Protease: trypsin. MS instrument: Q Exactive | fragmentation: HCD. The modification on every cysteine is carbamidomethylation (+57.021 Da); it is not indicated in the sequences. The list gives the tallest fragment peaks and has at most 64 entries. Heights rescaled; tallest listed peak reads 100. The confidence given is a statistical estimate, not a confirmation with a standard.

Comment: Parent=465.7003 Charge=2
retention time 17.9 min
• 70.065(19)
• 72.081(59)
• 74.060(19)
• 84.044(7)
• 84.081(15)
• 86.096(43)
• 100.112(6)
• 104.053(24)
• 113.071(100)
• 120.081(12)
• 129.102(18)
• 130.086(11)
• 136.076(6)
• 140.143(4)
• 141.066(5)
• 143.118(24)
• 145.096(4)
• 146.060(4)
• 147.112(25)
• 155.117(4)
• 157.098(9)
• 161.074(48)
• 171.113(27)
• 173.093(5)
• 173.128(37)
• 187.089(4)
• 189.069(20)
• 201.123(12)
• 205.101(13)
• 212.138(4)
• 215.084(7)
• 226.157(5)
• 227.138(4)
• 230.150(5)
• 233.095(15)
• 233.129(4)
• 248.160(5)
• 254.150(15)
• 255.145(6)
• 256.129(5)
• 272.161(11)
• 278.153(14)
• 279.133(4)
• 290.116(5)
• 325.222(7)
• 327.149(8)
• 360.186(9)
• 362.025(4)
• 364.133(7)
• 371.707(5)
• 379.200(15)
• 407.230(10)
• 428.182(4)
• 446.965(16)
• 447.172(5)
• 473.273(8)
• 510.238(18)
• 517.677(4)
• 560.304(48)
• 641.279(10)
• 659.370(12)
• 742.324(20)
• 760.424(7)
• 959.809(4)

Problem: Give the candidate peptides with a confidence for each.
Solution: GMTMMTMK
Match confidence: 0.99

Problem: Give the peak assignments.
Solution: [(74.06, "T immonium"), (84.08, "K-NH3 immonium"), (104.05, "M immonium"), (129.10, "y1-H2O"), (130.09, "y1-NH3"), (147.11, "y1"), (161.07, "a2"), (189.07, "b2"), (278.15, "y2"), (290.12, "b3"), (364.13, "int. MTM"), (379.20, "y3"), (428.18, "y7-H2O²⁺"), (510.24, "y4"), (641.28, "y5"), (742.32, "y6")]

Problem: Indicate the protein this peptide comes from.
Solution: Polygalacturonase (At4g23500, A0A5S9XVT1, Arabidopsis thaliana), residues 360 to 367 (not unique: other genes encoding it, 3).

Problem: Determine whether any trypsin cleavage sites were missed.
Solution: Count: 0.

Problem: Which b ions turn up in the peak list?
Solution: b2 and b3.